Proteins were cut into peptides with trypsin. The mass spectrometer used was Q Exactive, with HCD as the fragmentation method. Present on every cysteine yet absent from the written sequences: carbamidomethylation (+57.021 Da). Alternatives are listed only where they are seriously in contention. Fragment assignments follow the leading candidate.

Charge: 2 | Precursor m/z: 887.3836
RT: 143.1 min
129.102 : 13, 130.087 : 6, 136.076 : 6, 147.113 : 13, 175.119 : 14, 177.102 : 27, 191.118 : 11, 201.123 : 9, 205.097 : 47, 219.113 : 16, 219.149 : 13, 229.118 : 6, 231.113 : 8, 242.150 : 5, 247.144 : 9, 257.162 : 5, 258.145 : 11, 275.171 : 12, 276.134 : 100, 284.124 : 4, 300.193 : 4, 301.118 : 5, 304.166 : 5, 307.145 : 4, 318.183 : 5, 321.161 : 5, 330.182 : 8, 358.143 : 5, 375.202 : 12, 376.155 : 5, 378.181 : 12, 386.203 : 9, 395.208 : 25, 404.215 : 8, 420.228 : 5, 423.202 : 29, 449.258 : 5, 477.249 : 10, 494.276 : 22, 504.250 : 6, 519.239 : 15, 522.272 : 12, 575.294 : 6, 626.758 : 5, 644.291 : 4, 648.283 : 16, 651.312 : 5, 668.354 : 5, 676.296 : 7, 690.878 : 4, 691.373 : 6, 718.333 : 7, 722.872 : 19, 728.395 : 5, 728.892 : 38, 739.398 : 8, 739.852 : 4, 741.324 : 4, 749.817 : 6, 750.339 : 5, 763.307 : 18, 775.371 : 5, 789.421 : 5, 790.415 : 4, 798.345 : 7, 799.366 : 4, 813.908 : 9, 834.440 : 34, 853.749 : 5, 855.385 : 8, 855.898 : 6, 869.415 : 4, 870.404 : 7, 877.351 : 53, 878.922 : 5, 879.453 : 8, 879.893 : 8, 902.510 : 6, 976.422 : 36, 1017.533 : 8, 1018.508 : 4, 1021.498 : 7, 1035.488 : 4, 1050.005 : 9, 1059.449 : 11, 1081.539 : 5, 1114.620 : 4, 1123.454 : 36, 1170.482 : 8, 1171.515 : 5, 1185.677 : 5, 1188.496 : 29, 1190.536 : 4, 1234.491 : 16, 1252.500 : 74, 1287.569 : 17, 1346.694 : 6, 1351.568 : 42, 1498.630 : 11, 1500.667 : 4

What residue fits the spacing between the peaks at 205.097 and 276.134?
A gap of 71.037 fits alanine (A), residue mass 71.037.

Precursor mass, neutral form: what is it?
1772.753 Da, i.e. (m/z − 1.00728) × 2.

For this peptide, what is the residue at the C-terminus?
Residue: lysine (K).

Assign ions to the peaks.
y(1)-H2O = 129.102, y(1)-NH3 = 130.087, y(1) = 147.113, a(2) = 177.102, int FA-CO = 191.118, int VE-CO = 201.123, b(2) = 205.097, int FA = 219.113, int FV-CO = 219.149, int VE = 229.118, int FV = 247.144, y(2)-H2O = 257.162, y(2)-NH3 = 258.145, y(2) = 275.171, b(3) = 276.134, int AFV = 318.183, int VEM(ox)-H2O = 358.143, int VEM(ox) = 376.155, y(3)-H2O = 386.203, a(4) = 395.208, y(3) = 404.215, b(4) = 423.202, a(5) = 494.276, y(4) = 519.239, b(5) = 522.272, y(10)^2 = 626.758, y(11)-CH4SO^2 = 644.291, y(5) = 648.283, b(6) = 651.312, y(11)^2 = 676.296, y(12)^2 = 749.817, y(6) = 763.307, b(7) = 798.345, precursor-CH4SO^2 = 855.385, y(7) = 877.351, y(8) = 976.422, y(9) = 1123.454, y(10)-CH4SO = 1188.496, y(10)-H2O = 1234.491, y(10) = 1252.500, y(11)-CH4SO = 1287.569, y(11) = 1351.568, y(12) = 1498.630

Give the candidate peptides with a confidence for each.
GFAFVEM(ox)VNDEDEQK - confident, 99%

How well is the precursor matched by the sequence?
theoretical_mz=887.3854; error=-2.1 ppm.

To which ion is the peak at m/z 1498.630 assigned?
The ion at m/z 1498.630 is y(12), corresponding to the last 12 residues (FVEMVNDEDEQK), charge 1+.

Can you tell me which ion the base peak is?
The signal at m/z 276.134 is annotated b(3): the first 3 residues (GFA), charge 1+.